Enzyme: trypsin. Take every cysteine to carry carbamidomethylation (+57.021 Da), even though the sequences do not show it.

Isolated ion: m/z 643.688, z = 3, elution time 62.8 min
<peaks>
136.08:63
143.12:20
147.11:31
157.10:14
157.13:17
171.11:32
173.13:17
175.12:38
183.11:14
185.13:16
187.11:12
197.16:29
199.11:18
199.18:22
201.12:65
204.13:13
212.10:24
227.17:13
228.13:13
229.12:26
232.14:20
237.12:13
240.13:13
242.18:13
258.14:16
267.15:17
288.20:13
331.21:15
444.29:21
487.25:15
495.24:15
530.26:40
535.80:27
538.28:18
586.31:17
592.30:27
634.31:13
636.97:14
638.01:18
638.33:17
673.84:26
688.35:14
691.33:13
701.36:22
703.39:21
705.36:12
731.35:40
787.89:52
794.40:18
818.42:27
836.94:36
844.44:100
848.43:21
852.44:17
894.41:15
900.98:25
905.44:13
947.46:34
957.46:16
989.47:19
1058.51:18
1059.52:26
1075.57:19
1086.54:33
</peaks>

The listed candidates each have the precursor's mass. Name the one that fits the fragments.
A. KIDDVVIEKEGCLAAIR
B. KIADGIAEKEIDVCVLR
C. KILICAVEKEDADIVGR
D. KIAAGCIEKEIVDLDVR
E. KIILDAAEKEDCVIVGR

E. Ion matches (b and y): 6 for A, 5 for B, 9 for C, 4 for D and 14 for E.

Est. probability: 0.99
Ions assigned: y1 +R 175.12, y2 +G 232.14, y3 +V 331.21, y4 +I 444.29, y6 +CV 703.39, y7 +D 818.42, y8 +E 947.46, y9(2+) +K 538.28, y12(2+) +AAE 673.84, y13(2+) +D 731.35, y14(2+) +L 787.89, y15(2+) +I 844.44, y16(2+) +I 900.98, b2 +KI 242.18, precursor-17(3+) 638.01